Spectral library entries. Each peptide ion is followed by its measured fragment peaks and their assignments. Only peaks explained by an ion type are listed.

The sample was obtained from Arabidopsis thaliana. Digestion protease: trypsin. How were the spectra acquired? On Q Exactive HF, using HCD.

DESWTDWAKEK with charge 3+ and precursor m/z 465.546
102.055	27	imm E
129.103	57	y1-H2O
130.087	13	y1-NH3
147.113	12	y1
159.092	100	imm W
217.082	99	a2
245.077	27	b2
258.147	18	y2-H2O
276.155	15	y2
311.172	2	int AKE-H2O
314.100	2	b3-H2O
322.674	5	y5-NH3++
329.184	6	int AKE
373.150	2	int DWA
385.151	5	int ESW-H2O
388.701	2	y6++
403.163	15	int ESW
404.251	22	y3
439.226	5	y7++
457.276	3	y4-H2O
474.199	10	int TDWA
475.288	28	y4
515.262	11	int WAKE
661.368	26	y5
776.394	15	y6
877.443	31	y7
Estimated confidence: 99%

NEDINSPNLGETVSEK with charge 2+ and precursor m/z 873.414
147.113	5	y1
201.124	20	int TV
212.102	10	int PN
216.098	23	a2
226.082	20	b2-H2O
227.066	24	b2-NH3
244.093	100	b2
258.144	5	y2-H2O
341.108	7	b3-H2O
342.093	22	b3-NH3
359.121	88	b3
363.187	35	y3
462.254	10	y4
511.249	12	int PNLGE
563.302	26	y5
749.365	45	y7
862.444	8	y8
976.479	6	y9
1073.551	71	y10
1160.580	26	y11
1257.579	13	y12-NH3
1274.634	34	y12
Estimated confidence: 99%

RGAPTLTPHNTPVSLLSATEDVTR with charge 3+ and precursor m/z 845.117
175.119	18	y1
276.171	7	y2
340.198	20	b7-H2O++
349.203	6	b7++
375.235	28	y3
450.212	5	int TPHN
466.259	33	b9++
483.270	7	b5
490.265	7	y4
514.266	15	b10-H2O++
523.283	32	b10++
564.806	7	b11-H2O++
573.804	20	b11++
596.348	15	b6
679.392	34	b7-H2O
680.385	6	b7-NH3
697.400	100	b7
706.384	7	b14-H2O++
720.344	6	y6
791.389	19	y7
878.424	46	y8
903.517	8	a9
931.509	14	b9
991.502	34	y9
1045.550	6	b10
1104.595	19	y10
1191.625	45	y11
1290.681	19	y12
1387.737	75	y13
1488.779	7	y14
Estimated confidence: 99%

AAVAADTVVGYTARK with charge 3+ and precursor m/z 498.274
112.087	13	imm R-NH3
115.087	57	a2
129.103	8	y1-H2O
136.076	20	imm Y
143.082	47	b2
147.114	5	y1
242.151	23	b3
270.110	5	int ADT-H2O
288.119	7	int ADT
298.140	15	int DTV-H2O
313.188	5	b4
316.150	6	int DTV
475.295	5	y4
590.819	4	y11++
638.358	7	y5
678.351	7	y6-NH3
695.385	100	y6
794.456	73	y7
893.523	29	y8
1109.583	17	y10
Estimated confidence: 99%

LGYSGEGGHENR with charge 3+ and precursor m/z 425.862
60.045	6	imm S
84.045	14	imm E-H2O
86.097	100	imm L/I
87.056	8	imm N
102.056	11	imm E
110.072	14	imm H
112.087	3	imm R-NH3
136.076	95	imm Y
143.118	53	a2
158.093	3	y1-NH3
171.112	2	b2
175.120	10	y1
278.137	2	y4++
289.162	4	y2
306.646	2	y5++
335.154	7	y6++
471.706	2	y9++
612.283	3	y5
669.304	3	y6
798.346	2	y7
Estimated confidence: 99%

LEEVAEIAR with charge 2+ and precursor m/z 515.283
72.081	21	imm V
84.045	9	imm E-H2O
86.097	100	imm L/I
102.056	14	imm E
112.088	3	imm R-NH3
143.118	7	int VA-CO
158.093	2	y1-NH3
171.113	4	int VA
173.092	2	int AE-CO
175.120	17	y1
185.128	1	int IA
201.088	6	int AE
215.139	42	a2
229.129	5	y2-NH3
241.082	2	int EE-H2O
243.134	28	b2
246.157	5	y2
259.093	4	int EE
300.158	5	int EVA
314.172	2	int AEI
340.150	2	int EEV-H2O
342.214	1	y3-NH3
358.160	1	int EEV
359.242	10	y3
372.178	3	b3
488.283	10	y4
559.321	29	y5
658.389	20	y6
769.423	3	y7-H2O
787.432	29	y7
916.469	2	y8
Estimated confidence: 99%